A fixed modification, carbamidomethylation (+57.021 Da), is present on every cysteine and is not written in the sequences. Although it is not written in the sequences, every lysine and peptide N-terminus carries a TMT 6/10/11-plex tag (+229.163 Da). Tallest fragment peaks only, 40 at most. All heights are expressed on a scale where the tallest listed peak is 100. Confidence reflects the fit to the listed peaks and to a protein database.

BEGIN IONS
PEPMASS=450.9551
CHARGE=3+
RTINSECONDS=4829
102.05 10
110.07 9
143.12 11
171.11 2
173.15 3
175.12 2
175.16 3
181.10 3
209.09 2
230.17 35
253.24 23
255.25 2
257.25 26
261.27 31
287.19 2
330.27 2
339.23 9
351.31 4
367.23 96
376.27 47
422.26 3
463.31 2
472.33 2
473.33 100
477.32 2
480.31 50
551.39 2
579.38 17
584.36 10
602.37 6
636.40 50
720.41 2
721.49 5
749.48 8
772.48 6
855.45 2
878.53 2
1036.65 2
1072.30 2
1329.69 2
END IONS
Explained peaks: 376.27 (y1 +K); 473.33 (y2 +P); 602.37 (y3 +E); 772.48 (y5 +GL); 367.23 (b1 +H); 480.31 (b2 +I); 579.38 (b3 +V); 636.40 (b4 +G); 749.48 (b5 +L); 878.53 (b6 +E); 584.36 (y3-H2O); 339.23 (a1); 551.39 (a3); 721.49 (a5); 143.12 (internal GL-CO); 171.11 (internal GL); 102.05 (imm. E); 110.07 (imm. H); 230.17 (intact tag)
Top hit: HIVGLEPK [99%]
Modifications: only the fixed ones; Elemental formula: C57[13C]8H109N13[15N]2O15; Explained intensity: 80%; Backbone bonds with an ion: 7 of 7; From protein: N-acetyl-D-glucosamine kinase (MGAL_10B071973, A0A8B6CSN9); Position in protein: 248-255; Species: Mytilus galloprovincialis; Order not shown by the fragments: none

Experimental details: This one is from Mytilus galloprovincialis. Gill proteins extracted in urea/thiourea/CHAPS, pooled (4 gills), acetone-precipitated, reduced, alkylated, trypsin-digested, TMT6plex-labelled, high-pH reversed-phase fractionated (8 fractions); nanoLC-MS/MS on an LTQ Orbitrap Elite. Digestion protease: trypsin. MS instrument: LTQ Orbitrap Elite.